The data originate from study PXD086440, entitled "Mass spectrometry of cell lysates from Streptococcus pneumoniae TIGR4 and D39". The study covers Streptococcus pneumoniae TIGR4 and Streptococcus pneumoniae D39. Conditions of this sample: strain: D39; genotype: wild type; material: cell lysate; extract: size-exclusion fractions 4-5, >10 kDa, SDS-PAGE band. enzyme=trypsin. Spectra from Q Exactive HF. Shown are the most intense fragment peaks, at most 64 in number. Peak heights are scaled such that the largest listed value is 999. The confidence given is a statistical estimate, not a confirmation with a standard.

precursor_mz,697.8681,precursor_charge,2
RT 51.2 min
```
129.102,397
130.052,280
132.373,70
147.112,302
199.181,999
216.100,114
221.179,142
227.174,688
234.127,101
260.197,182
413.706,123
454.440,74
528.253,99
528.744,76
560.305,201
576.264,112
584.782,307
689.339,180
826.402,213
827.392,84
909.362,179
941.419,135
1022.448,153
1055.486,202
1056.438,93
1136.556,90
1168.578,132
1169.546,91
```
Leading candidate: ILLNDHEGENLK - high
Mods: none
Formula: C60H99N17O21
Calculated monoisotopic mass: 1393.7201 Da
Precursor error: +1.1 ppm
Share of listed intensity explained: 72%
Bond coverage: 8 of 11
Species: Streptococcus pneumoniae
Order taken from the database: G8-N10
Fragment annotation:
```
129.102,397 "y1-H2O"
130.052,280 "?"
132.373,70 "?"
147.112,302 "y1"
199.181,999 "a2"
216.100,114 "?"
221.179,142 "?"
227.174,688 "b2"
234.127,101 "?"
260.197,182 "y2"
413.706,123 "y7²⁺"
454.440,74 "?"
528.253,99 "?"
528.744,76 "?"
560.305,201 "y5"
576.264,112 "y10-NH3²⁺"
584.782,307 "y10²⁺"
689.339,180 "y6"
826.402,213 "y7"
827.392,84 "?"
909.362,179 "?"
941.419,135 "y8"
1022.448,153 "?"
1055.486,202 "y9"
1056.438,93 "?"
1136.556,90 "?"
1168.578,132 "y10"
1169.546,91 "?"
```